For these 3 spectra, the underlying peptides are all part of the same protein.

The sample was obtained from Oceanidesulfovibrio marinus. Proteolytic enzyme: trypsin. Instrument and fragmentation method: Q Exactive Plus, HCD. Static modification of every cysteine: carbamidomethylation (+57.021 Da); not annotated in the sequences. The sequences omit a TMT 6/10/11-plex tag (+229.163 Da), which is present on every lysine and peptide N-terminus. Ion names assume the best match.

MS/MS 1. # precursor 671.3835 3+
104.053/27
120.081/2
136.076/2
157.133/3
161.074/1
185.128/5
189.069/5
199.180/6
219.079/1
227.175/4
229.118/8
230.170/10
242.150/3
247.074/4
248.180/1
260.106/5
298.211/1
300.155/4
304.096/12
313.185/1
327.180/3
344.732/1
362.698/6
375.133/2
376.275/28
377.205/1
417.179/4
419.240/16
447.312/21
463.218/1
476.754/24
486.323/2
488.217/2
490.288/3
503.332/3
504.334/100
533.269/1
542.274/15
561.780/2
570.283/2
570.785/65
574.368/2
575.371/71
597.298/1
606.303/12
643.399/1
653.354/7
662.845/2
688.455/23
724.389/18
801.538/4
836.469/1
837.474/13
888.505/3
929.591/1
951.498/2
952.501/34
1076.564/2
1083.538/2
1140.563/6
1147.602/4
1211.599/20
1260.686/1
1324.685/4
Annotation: y1 = 376.275 | y2 = 447.312 | y3 = 504.334 | y4 = 575.371 | y5 = 688.455 | y5++ = 344.732 | y6 = 801.538 | y8 = 929.591 | b1 = 377.205 | b2 = 490.288 | b3 = 653.354 | b4 = 724.389 | b5 = 837.474 | b6 = 952.501 | b7 = 1083.538 | b8 = 1140.563 | b9 = 1211.599 | b10 = 1324.685 | y3-H2O = 486.323 | b6-CH4SO = 888.505 | b8-CH4SO = 1076.564 | b9-CH4SO = 1147.602 | b10-CH4SO = 1260.686 | int(AL-CO) = 157.133 | int(MG-CO) = 161.074 | int(AL) = 185.128 | int(MG) = 189.069 | int(LI-CO) = 199.180 | int(DM-CO) = 219.079 | int(LI) = 227.175 | int(LD) = 229.118 | int(GAL) = 242.150 | int(DM) = 247.074 | int(MGA) = 260.106 | int(ALI) = 298.211 | int(ALD) = 300.155 | int(DMG) = 304.096 | int(IAGA) = 313.185 | int(DMGA) = 375.133 | int(LDMG) = 417.179 | int(YALD) = 463.218 | imm M = 104.053 | imm Y = 136.076 | intact tag = 230.170
Top hit: M(+15.99)IYALDMGALIAGAK (0.99)

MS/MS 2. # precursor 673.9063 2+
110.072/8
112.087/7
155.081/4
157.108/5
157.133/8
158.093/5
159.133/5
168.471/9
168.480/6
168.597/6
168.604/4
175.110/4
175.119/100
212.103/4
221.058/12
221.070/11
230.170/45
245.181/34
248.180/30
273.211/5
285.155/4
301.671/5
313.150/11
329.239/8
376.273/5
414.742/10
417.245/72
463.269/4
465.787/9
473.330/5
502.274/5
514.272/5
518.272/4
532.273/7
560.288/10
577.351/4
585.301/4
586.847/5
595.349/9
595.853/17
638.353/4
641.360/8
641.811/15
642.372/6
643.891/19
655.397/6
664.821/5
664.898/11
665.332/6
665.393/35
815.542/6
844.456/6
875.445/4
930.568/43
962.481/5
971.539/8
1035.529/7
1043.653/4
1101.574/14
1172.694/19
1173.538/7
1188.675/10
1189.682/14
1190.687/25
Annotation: y1 = 175.119 | y3 = 417.245 | y4 = 532.273 | b1 = 329.239 | b3 = 815.542 | b4 = 930.568 | b4++ = 465.787 | b5 = 1043.653 | b6 = 1172.694 | b6++ = 586.847 | y1-H2O = 157.108 | y1-NH3 = 158.093 | prec-H2O++ = 664.898 | prec-NH3++ = 665.393 | imm R-NH3 = 112.087 | intact tag = 230.170
Top hit: VKEDIER (0.98)

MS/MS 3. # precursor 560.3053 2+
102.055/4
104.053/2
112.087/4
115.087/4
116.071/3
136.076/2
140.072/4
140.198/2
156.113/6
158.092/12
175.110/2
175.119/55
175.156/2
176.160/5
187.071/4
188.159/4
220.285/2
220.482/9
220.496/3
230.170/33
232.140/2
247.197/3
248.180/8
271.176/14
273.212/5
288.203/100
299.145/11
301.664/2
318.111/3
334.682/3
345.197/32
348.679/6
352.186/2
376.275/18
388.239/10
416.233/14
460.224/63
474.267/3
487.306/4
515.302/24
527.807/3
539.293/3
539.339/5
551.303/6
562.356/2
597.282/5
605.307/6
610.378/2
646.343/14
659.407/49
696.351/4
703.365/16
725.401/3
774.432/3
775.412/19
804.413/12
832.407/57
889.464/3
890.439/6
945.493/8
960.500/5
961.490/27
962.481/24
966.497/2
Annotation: y1 = 175.119 | y2 = 288.203 | y4 = 474.267 | y5 = 605.307 | y7 = 775.412 | b1 = 345.197 | b2 = 416.233 | b3 = 515.302 | b4 = 646.343 | b5 = 703.365 | b6 = 832.407 | b7 = 945.493 | y1-NH3 = 158.092 | y2-NH3 = 271.176 | a2 = 388.239 | a3 = 487.306 | a6 = 804.413 | prec-H2O++ = 551.303 | int(GE) = 187.071 | int(MGE) = 318.111 | imm E = 102.055 | imm M = 104.053 | imm R-NH3 = 112.087 | intact tag = 230.170
Top hit: DAVMGELR (0.99)
Looks chimeric with: DHDVLM(+15.99)DAYK/3 at m/z 560.96, with y1 = 376.275 | y2 = 539.339 | b3 = 597.282 | y3 = 610.378 | b4 = 696.351 | y4 = 725.401

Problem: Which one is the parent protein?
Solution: Chaperone protein ClpB (clpB, A0ABX6NDD3).

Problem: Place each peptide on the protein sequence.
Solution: MIYALDMGALIAGAK (241-255), VKEDIER (480-486), DAVMGELR (753-760).

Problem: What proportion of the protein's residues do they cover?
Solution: They cover 3% of the protein, 30 of its 884 residues.